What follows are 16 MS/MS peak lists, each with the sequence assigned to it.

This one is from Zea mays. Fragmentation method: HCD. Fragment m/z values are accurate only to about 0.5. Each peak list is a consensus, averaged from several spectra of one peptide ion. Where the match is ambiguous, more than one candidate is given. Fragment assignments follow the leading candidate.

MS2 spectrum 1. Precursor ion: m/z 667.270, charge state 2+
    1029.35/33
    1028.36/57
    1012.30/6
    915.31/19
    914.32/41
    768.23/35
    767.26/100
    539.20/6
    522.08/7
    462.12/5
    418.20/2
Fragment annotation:
mz,ion
418.20,y3-NH3
539.20,a5
767.26,y6
768.23,y6 M+1
914.32,y7
915.31,y7 M+1
1028.36,y8
1029.35,y8 M+1
Shortlist:
#1 ASM(+15.99)NFTC(+57.02)AEMR - 90%

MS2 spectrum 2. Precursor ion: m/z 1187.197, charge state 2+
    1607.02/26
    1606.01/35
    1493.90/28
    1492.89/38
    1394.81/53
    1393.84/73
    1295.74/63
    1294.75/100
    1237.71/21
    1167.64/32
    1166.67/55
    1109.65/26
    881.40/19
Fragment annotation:
mz,ion
881.40,b10
1109.65,y11
1166.67,y12
1167.64,y12 M+1
1237.71,y13
1294.75,y14
1295.74,y14 M+1
1393.84,y15
1394.81,y15 M+1
1492.89,y16
1493.90,y16 M+1
1606.01,y17
1607.02,y17 M+1
Shortlist:
#1 AGVGPETGVLVVGAGPIGLVSLLAAR - 90%

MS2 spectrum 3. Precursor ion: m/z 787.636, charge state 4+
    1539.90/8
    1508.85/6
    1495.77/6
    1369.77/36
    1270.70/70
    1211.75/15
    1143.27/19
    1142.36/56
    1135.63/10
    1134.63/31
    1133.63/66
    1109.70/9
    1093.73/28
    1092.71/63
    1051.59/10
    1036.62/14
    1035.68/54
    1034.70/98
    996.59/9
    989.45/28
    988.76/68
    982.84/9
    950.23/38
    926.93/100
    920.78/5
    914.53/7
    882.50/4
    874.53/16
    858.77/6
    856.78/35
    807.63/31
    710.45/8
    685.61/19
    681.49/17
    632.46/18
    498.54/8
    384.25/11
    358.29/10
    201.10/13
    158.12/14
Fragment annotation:
mz,ion
158.12,y1-NH3
632.46,y5
685.61,y11^2
710.45,b7-H2O
807.63,y21^3
856.78,y22^3
874.53,y7
882.50,y15-H2O^2
926.93,y24^3
950.23,y25^3
982.84,y26-H2O^3 or y26-NH3^3
988.76,y26^3
1034.70,y8
1035.68,y8 M+1
1051.59,a10
1092.71,y19^2
1133.63,y9
1134.63,y9 M+1
1142.36,y20^2
1270.70,y10
1369.77,y11
1539.90,y13
Shortlist:
#1 ALDAPIFHVN(+0.98)GDDLEAVVHVC(+57.02)ELAAEWR - 99%

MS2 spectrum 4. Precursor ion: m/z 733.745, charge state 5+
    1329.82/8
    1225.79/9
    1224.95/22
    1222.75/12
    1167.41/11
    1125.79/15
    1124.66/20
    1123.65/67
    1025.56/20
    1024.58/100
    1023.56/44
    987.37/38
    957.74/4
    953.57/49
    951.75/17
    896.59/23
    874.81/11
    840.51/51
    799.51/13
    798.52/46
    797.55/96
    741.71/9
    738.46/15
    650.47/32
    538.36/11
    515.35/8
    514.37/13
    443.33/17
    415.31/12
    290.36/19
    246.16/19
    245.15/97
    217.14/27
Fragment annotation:
mz,ion
245.15,y2-NH3
290.36,y5^2
650.47,y6
797.55,y7
798.52,y7 M+1
840.51,b8-NH3
896.59,y8
951.75,b18^2
987.37,b19^2
Shortlist:
#1 AHDANFSNRPPNSGAEHVAYNYQDLVFAPYGSR - 90%

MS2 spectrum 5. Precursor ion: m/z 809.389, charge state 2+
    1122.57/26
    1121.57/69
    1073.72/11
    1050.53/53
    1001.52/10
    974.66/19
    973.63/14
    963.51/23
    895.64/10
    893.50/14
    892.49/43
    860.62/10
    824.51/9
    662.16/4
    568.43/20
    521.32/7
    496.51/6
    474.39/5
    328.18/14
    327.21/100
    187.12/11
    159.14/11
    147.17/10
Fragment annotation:
mz,ion
327.21,b4
568.43,b7
892.49,y8
893.50,y8 M+1
963.51,y9
1050.53,y10
1121.57,y11
1122.57,y11 M+1
Shortlist:
#1 (+42.01)-AAAAAVASATTAEDEAR - 90%

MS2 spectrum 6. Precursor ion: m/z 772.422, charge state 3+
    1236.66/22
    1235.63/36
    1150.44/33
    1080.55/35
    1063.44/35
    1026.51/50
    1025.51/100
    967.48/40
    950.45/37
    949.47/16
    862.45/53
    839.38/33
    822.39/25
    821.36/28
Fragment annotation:
mz,ion
821.36,y7-H2O
839.38,y7
862.45,b9
949.47,y8-H2O
950.45,y8-NH3
967.48,y8
1025.51,b10
1026.51,b10 M+1
1080.55,y9
1235.63,b12
1236.66,b12 M+1
Shortlist:
#1 DLVLGHGGLYPLLQQLNEHAK - 90%

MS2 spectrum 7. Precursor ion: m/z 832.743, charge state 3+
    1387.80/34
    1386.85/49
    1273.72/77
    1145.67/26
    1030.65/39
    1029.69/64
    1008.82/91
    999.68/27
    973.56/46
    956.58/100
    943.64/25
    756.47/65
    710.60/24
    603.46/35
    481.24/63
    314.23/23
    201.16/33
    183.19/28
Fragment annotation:
mz,ion
481.24,b4
603.46,b10-H2O^2
710.60,y18^3
756.47,y19^3
973.56,b8
999.68,y17-H2O^2
1008.82,y17^2
1029.69,y9
1030.65,y9 M+1
1273.72,y11
1386.85,y12
1387.80,y12 M+1
Shortlist:
#1 DDHLLSEYHLEDGYTLHLVAR - 90%

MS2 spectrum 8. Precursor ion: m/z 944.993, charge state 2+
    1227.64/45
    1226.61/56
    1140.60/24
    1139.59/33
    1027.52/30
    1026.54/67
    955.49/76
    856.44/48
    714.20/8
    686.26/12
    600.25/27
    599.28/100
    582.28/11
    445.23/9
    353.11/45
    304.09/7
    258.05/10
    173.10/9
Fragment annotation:
mz,ion
445.23,y5
582.28,y7-NH3
599.28,y7
600.25,y7 M+1
856.44,y9
955.49,y10
1026.54,y11
1027.52,y11 M+1
1139.59,y12
1140.60,y12 M+1
1226.61,y13
1227.64,y13 M+1
Shortlist:
#1 DLSSM(+15.99)LSLAVEKPGAAAGR - 90%

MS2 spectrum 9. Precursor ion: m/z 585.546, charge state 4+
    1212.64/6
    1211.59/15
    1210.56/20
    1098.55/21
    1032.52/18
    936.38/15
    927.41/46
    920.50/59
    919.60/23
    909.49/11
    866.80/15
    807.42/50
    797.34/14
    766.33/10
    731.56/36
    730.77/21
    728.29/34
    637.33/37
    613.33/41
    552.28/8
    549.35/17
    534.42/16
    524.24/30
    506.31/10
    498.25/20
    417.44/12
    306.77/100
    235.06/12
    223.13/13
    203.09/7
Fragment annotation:
mz,ion
306.77,y6^2
498.25,y4
549.35,y11^2
730.77,y14^2
766.33,b7
797.34,y8-NH3
866.80,y17^2
909.49,y9-H2O
927.41,y9
1210.56,y12
1211.59,y12 M+1
Shortlist:
#1 ESFEN(+0.98)GTLHLIGLLSDGGVHSR - 90%

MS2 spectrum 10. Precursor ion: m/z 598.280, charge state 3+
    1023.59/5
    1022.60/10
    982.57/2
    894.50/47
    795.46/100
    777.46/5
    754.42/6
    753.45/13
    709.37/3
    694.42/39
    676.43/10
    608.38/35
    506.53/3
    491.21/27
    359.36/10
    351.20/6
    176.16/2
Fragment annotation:
mz,ion
608.38,b5
676.43,y5-H2O
694.42,y5
753.45,b6-H2O
777.46,y6-H2O
795.46,y6
894.50,y7
1022.60,y8
1023.59,y8 M+1
Shortlist:
#1 EQHNVYQVTQDEFR - 90%

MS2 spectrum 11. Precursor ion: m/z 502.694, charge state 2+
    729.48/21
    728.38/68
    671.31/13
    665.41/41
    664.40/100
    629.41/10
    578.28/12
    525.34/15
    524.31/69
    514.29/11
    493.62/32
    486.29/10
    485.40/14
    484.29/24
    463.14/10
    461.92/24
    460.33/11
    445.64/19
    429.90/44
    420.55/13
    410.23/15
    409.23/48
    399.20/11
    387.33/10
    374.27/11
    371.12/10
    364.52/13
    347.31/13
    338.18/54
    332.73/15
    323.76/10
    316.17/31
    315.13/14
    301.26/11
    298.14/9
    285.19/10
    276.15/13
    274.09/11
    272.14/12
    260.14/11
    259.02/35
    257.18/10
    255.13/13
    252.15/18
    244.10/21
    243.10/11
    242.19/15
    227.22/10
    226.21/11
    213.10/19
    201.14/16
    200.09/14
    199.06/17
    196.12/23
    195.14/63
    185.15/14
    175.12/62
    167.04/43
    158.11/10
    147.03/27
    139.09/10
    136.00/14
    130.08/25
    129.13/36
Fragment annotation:
mz,ion
136.00,imm Y
158.11,y1-NH3
175.12,y1
259.02,b2-H2O
316.17,b3-H2O
338.18,y2
409.23,y3
410.23,y3 M+1
493.62,precursor-H2O^2
524.31,y4
525.34,y4 M+1
671.31,y5
728.38,y6
729.48,y6 M+1
Shortlist:
#1 EM(+15.99)GM(+15.99)DAYR - 99%

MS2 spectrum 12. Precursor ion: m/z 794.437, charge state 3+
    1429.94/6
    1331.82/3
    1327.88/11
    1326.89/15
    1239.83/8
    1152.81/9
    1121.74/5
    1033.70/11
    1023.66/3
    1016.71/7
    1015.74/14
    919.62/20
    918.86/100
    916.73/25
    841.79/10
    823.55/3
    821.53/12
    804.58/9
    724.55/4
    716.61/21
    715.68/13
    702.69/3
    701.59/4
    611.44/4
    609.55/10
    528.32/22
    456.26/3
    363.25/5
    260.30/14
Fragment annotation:
mz,ion
260.30,y2
528.32,b5-H2O
611.44,y11-H2O^2
716.61,y6
724.55,b14-H2O^2
841.79,y15^2
916.73,y8
918.86,y17^2
1015.74,y9
1016.71,y9 M+1
1152.81,y10
1239.83,y11
1326.89,y12
1327.88,y12 M+1
Shortlist:
#1 ELSDTPGLEISSHVLSPIVFLK - 90%

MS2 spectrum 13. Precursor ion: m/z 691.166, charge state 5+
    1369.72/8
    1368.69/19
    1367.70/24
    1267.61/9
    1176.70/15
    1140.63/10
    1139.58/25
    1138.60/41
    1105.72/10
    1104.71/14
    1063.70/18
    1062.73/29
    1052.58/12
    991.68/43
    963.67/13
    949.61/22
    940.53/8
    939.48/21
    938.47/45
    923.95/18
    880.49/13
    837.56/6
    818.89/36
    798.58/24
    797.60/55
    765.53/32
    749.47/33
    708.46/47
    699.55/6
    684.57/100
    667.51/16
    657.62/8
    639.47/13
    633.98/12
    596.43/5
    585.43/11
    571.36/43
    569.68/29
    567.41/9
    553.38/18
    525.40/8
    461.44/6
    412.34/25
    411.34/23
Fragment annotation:
mz,ion
411.34,y3
412.34,y6^2
553.38,b6-H2O or y4-H2O
571.36,y4 or b6
633.98,y10^2
684.57,b7 or y11^2
708.46,y5
749.47,y19^3
797.60,b8 or y13^2
923.95,y24^3
938.47,y7
939.48,y7 M+1
963.67,b10-H2O
1138.60,y9
1139.58,y9 M+1
1367.70,y11
1368.69,y11 M+1
Shortlist:
#1 ALGVDDLLLAPEARPDVLLITQSLDDHC(+57.02)HVR - 90%

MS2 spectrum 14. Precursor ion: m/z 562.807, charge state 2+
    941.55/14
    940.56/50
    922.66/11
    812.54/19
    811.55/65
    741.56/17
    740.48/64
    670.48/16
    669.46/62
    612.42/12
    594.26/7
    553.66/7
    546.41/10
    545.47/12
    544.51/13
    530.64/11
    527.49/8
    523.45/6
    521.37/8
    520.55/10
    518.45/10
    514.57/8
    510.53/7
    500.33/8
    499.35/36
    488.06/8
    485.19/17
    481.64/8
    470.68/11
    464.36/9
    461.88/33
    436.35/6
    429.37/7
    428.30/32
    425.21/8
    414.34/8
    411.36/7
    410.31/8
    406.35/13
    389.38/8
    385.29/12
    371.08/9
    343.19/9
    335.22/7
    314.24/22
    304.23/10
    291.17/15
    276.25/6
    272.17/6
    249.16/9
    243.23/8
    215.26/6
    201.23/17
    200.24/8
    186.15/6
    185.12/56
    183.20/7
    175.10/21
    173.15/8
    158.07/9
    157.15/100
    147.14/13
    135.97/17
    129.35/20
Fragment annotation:
mz,ion
147.14,y1
157.15,a2
185.12,b2
291.17,y3
314.24,b3
335.22,y7^2
385.29,b4
406.35,y9^2
410.31,y4-H2O
428.30,y4
429.37,y4 M+1
499.35,y5
500.33,y5 M+1
527.49,y11^2
612.42,y6
669.46,y7
670.48,y7 M+1
740.48,y8
741.56,y8 M+1
811.55,y9
812.54,y9 M+1
940.56,y10
941.55,y10 M+1
Shortlist:
#1 ALEAAGIAHGSK - 99%

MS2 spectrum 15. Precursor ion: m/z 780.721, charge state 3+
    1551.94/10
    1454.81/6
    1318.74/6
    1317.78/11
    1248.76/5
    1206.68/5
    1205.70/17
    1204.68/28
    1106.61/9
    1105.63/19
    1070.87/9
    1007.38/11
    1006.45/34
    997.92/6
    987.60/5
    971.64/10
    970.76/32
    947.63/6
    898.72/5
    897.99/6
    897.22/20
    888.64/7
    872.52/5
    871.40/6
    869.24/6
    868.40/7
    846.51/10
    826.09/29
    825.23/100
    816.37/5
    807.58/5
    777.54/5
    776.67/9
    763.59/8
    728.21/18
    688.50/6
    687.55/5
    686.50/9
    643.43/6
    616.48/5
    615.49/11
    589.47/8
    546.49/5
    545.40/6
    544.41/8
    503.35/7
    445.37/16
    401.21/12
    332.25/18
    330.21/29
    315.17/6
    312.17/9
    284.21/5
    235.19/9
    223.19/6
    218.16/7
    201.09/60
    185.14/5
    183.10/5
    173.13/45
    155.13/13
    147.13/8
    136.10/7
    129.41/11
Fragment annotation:
mz,ion
147.13,y1
173.13,a2
183.10,b2-H2O
201.09,b2
218.16,y2
223.19,y4^2
312.17,b3-H2O
315.17,y3-NH3
330.21,b3
332.25,y3
401.21,b4
445.37,y4
615.49,y6
616.48,y6 M+1
686.50,y7
687.55,y7 M+1
728.21,y13^2
776.67,y14^2
825.23,y15^2
846.51,y8
897.22,y17^2
970.76,y18^2
1006.45,y9
1007.38,y9 M+1
1070.87,y20^2
1105.63,y10
1106.61,y10 M+1
1204.68,y11
1205.70,y11 M+1
1317.78,y12
1318.74,y12 M+1
1454.81,y13
1551.94,y14
Shortlist:
#1 AEEAFGSPPHIVVC(+57.02)C(+57.02)AGLLNAK - 99%

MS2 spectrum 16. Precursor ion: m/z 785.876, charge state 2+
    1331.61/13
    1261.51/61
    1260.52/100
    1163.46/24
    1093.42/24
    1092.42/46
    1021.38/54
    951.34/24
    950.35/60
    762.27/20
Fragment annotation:
mz,ion
762.27,y7
950.35,y9
951.34,y9 M+1
1021.38,y10
1092.42,y11
1093.42,y11 M+1
1163.46,y12
1260.52,y13
1261.51,y13 M+1
1331.61,y14
Shortlist:
#1 AAPAPAAASTTDAGQDR - 90%